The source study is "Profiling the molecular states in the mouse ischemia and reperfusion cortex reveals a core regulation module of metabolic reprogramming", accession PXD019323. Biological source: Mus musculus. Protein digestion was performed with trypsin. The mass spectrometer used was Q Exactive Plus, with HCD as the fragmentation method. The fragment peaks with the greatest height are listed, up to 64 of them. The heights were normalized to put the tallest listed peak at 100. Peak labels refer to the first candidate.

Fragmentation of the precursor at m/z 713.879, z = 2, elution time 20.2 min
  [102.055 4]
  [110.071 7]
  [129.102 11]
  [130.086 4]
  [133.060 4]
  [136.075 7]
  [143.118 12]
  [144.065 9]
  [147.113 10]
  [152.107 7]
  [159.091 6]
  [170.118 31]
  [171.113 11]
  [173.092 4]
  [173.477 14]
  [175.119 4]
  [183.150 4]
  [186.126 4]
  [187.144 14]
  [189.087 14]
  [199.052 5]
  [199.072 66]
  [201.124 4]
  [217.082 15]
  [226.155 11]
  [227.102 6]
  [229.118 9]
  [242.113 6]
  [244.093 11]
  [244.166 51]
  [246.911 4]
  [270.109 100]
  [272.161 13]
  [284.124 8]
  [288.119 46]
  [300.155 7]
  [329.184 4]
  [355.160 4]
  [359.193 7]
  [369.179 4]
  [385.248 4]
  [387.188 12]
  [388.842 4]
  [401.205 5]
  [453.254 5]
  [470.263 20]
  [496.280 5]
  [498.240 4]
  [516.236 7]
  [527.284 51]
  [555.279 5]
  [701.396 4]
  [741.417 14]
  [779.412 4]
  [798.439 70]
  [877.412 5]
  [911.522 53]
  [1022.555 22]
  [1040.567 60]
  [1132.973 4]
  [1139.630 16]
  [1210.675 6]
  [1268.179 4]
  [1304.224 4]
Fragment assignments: 147.11 (y1 +K), 244.17 (y2 +P), 470.26 (y4 +PE), 527.28 (y5 +G), 741.42 (y6 +K[+86.0368]), 798.44 (y7 +G), 911.52 (y8 +L), 1040.57 (y9 +E), 1139.63 (y10 +V), 1210.68 (y11 +A), 217.08 (b2 +DT), 288.12 (b3 +A), 387.19 (b4 +V), 516.24 (b5 +E), 129.10 (y1-H2O), 130.09 (y1-NH3), 226.16 (y2-H2O), 1022.56 (y9-H2O), 199.07 (b2-H2O), 270.11 (b3-H2O), 369.18 (b4-H2O), 189.09 (a2), 359.19 (a4), 143.12 (internal-AV-CO), 171.11 (internal-AV), 173.09 (internal-TA), 201.12 (internal-VE-CO), 227.10 (internal-PE), 229.12 (internal-VE), 272.16 (internal-GK[+86.0368]), 284.12 (internal-GPE), 300.16 (internal-AVE), 329.18 (internal-GK[+86.0368]G), 385.25 (internal-LGK[+86.0368]), 401.21 (internal-TAVE), 102.06 (E immonium)
Best match: DTAVELGK[+86.0368]GPEPK (0.90)
PTMs: hydroxyisobutyrylation on K8 | Formula: C62H103N15O23 | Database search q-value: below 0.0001 | Source protein: Microtubule-associated protein 1A (Map1a, Q9QYR6) | Position in protein: 1404-1416 | Protein's organism: Mus musculus | Precursor neutral mass: 1425.743 Da | Order not fixed by the main ion series: D1-T2, P10-E11